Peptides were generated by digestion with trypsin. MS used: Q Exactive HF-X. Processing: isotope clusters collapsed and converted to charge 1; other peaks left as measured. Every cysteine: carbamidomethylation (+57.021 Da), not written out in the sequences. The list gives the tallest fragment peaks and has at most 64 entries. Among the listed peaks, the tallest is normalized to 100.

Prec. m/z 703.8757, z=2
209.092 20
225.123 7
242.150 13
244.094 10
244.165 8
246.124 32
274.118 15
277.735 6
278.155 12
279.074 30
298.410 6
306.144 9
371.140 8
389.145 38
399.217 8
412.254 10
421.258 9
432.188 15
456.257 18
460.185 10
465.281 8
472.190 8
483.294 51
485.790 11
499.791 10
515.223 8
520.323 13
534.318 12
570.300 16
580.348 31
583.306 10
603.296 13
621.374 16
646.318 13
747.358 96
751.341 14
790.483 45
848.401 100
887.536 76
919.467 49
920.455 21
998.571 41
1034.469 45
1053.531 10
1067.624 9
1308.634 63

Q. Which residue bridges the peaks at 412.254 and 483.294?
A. Gap: 71.040 | Match: alanine (A) | Residue mass: 71.037

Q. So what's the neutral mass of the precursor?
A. 1405.737 Da, i.e. (m/z − 1.00728) × 2.

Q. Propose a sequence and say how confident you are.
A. LQPT[Phospho]PPIPAPAPK
Confidence in the match: firm

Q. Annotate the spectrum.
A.
ion	m/z
b2-17	225.123
b2	242.150
y2	244.165
y4	412.254
y5	483.294
y10-98^2+	485.790
y11-98^2+	534.318
y6	580.348
y11^2+	583.306
y8	790.483
y9	887.536
y11-98	1067.624

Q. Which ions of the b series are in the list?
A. b2.

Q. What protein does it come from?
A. B-cell CLL/lymphoma 9 protein (BCL9, O00512), residues 254 to 266.

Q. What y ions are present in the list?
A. y2, y4, y5, y6, y8, y9 and y11.

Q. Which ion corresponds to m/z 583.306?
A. The peak at m/z 583.306 is y11^2+: the last 11 residues (PTPPIPAPAPK), charge 2+.